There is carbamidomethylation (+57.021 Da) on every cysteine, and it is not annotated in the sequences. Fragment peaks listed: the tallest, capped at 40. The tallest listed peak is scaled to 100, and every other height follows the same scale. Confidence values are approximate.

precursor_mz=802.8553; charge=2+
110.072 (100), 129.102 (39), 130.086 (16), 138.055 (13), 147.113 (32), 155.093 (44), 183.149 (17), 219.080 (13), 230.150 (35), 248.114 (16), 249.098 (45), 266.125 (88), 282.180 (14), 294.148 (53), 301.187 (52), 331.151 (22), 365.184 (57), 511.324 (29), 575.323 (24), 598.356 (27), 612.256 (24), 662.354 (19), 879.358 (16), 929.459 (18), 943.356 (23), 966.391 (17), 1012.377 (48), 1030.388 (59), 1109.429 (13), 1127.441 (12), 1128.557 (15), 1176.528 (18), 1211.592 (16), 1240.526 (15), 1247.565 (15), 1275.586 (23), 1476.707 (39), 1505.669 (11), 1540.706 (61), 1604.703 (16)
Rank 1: HQM(ox)AQSEDSPIAM(ox)K
ID confidence: 99%
Mods: oxidation on M3 and oxidation on M13; Elemental formula: C64H105N19O25S2; Precursor error: -0.6 ppm; Share of listed intensity explained: 82%; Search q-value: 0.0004; Observed mass: 1603.696 Da
What each peak is: 110.072 Imm-H, 129.102 y1-H2O, 130.086 y1-NH3, 147.113 y1, 219.080 internal-M(ox)A, 230.150 y2-CH4SO, 248.114 b2-H2O, 249.098 b2-NH3, 266.125 b2, 282.180 internal-PIA, 294.148 y2, 301.187 y3-CH4SO, 365.184 y3, 511.324 y5-CH4SO, 575.323 y5, 598.356 y6-CH4SO, 612.256 b5, 662.354 y6, 879.358 b8-CH4SO, 929.459 y9-CH4SO, 943.356 b8, 966.391 b9-CH4SO, 1012.377 b9-H2O, 1030.388 b9, 1109.429 b10-H2O, 1127.441 b10, 1128.557 y11-CH4SO, 1176.528 b11-CH4SO, 1240.526 b11, 1247.565 b12-CH4SO, 1275.586 y12-CH4SO, 1604.703 parent

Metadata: Organisms in this study: Spodoptera frugiperda and Trichoplusia ni. Experimental condition: strain: Sf21; material: cells; extract: tryptic peptides, high pH reversed-phase prefractionated; method: MaxQuant Andromeda peak list, HCD FTMS. Proteolytic enzyme: trypsin. Multiply charged fragments may be listed at their singly charged m/z, since the data were charge-deconvoluted.